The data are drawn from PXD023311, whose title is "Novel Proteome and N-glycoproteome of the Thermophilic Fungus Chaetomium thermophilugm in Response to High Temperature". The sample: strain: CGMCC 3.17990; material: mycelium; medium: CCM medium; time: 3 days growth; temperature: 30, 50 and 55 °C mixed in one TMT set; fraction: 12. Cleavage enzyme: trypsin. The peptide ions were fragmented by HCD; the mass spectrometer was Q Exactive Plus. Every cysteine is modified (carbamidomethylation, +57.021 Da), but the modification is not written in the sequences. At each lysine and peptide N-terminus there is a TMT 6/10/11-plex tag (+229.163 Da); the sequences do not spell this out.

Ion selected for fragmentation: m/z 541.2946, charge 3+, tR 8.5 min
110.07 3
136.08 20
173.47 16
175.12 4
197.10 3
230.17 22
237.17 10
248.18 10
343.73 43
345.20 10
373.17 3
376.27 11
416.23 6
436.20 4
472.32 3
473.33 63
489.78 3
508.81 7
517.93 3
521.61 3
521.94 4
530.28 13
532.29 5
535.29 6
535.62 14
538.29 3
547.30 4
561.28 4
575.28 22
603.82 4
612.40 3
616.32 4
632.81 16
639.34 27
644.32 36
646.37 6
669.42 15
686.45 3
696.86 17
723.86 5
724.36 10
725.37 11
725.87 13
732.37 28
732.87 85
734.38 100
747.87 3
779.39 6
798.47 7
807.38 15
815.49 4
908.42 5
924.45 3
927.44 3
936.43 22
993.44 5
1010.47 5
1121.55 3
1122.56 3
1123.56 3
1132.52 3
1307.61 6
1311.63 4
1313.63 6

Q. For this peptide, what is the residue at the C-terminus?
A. Lysine, i.e. K.

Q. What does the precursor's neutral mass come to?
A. 1620.862 Da. Working: subtract the proton mass 1.00728 from the m/z, then multiply by 3.

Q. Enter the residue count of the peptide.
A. The peptide is 10 residues long.

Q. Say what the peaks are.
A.
136.08: imm Y
230.17: whole tag
237.17: y2++
343.73: y4++
345.20: b1+
376.27: y1+
416.23: b2+
473.33: y2+
489.78: y6++
530.28: b3+
535.29: precursor-H2O+++
535.62: precursor-NH3+++
538.29: y7-NH3++
575.28: b8++
603.82: y8++
612.40: y3-NH3+
616.32: a4+
639.34: y9++
644.32: b4+
669.42: y4-NH3+
686.45: y4+
779.39: a5+
798.47: y5-NH3+
807.38: b5+
815.49: y5+
936.43: b6+
993.44: b7+
1132.52: b8-NH3+

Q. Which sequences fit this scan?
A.
1. DANNYEGRPK (near certain, 99%)

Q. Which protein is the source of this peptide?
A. RNA-binding protein rnp24-like protein (CTHT_0062810, G0SE82, Chaetomium thermophilum), residues 178 to 187.

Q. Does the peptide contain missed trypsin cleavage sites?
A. None.

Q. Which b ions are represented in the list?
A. b1, b2, b3, b4, b5, b6, b7 and b8.